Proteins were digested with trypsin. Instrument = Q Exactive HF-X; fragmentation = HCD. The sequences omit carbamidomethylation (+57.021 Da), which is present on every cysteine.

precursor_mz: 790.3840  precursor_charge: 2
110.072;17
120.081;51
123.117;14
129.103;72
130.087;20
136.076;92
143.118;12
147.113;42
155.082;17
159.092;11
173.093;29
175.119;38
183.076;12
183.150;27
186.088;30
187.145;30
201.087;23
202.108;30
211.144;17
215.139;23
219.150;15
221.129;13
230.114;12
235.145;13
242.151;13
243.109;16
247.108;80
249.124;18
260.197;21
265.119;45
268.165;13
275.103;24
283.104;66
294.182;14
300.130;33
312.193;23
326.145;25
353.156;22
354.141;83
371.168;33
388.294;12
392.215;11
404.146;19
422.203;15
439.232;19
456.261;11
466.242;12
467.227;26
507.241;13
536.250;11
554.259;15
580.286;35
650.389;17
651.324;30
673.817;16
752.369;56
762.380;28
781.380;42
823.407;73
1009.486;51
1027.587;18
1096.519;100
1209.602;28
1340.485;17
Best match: QGNALSWATAGGSGFR (0.99)
Monoisotopic mass: 1578.7539 Da
Precursor error: -0.3 ppm
Bonds covered: 11 of 15
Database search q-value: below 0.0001
Neutral mass: 1578.753 Da
Order not fixed by the main ion series: Q1-G2, S13-F15
Matched peaks:
120.081	immonium F
155.082	AT-H2O internal
159.092	immonium W
173.093	AT internal
175.119	y1
186.088	b2
230.114	TAG internal
243.109	GNA internal
283.104	b3-NH3
300.130	b3
353.156	b4-H2O
354.141	b4-NH3
371.168	b4
466.242	y4
467.227	b5-NH3
554.259	b6-NH3
580.286	y6
651.324	y7
752.369	y8
781.380	precursor-H2O++
823.407	y9
1009.486	y10
1096.519	y11
1209.602	y12